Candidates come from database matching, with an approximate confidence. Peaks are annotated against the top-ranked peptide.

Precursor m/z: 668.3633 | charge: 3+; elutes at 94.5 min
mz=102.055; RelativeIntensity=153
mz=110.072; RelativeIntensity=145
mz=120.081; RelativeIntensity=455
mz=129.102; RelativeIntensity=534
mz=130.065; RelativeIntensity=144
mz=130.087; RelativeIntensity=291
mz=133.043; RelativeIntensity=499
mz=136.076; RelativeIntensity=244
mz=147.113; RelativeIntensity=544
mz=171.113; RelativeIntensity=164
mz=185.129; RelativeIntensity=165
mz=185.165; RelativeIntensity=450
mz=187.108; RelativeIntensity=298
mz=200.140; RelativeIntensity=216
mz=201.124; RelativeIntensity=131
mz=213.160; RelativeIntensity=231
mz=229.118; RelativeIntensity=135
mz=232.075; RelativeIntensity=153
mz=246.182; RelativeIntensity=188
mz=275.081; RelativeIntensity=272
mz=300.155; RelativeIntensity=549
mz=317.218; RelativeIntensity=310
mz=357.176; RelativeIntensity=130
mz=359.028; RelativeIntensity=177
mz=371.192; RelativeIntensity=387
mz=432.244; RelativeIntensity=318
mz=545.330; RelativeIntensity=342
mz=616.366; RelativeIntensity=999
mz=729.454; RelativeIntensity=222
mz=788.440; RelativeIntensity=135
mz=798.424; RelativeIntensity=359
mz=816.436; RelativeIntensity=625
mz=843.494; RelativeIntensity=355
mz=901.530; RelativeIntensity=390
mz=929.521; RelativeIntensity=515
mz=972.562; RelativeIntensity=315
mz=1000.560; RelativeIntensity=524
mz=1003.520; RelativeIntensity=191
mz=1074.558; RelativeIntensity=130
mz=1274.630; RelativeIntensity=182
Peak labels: y(1) +K = 147.113, y(2) +V = 246.182, y(3) +A = 317.218, y(4) +D = 432.244, y(5) +L = 545.330, y(6) +A = 616.366, y(7) +I = 729.454, y(8) +N = 843.494, y(9) +C[Carbamidomethyl] = 1003.520, y(10) +A = 1074.558, b(2) +VI = 213.160, b(7) = 816.436, b(8) +L = 929.521, b(9) +A = 1000.560, b(11) +C[Carbamidomethyl]N = 1274.630, y(1)-18 = 129.102, y(1)-17 = 130.087, b(7)-18 = 798.424, a(2) = 185.165, a(7) = 788.440, a(8) = 901.530, a(9) = 972.562, int. AV = 171.113, int. LA = 185.129, int. IS = 201.124, int. LD = 229.118, int. AC[Carbamidomethyl] = 232.075, int. C[Carbamidomethyl]N = 275.081, int. ALD = 300.155, int. ALDA = 371.192, immonium C(cam) = 133.043
Interpretation: VISRWSSLAC[Carbamidomethyl]NIALDAVK
Posterior probability: 99%
PTMs: carbamidomethylation on C10
Theoretical neutral mass: 2002.0670 Da
Error: +0.5 ppm
Explained intensity: 84%
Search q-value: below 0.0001
Protein match: T-complex protein 1 subunit gamma (Cct3, P80318)
Neutral mass: 2002.068 Da

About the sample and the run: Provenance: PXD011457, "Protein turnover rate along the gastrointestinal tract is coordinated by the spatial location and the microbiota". This sample is of Mus musculus origin. Sample details: fraction: SAX fraction pH 3. The proteins had been digested by trypsin. The technique used to fragment the peptides was HCD.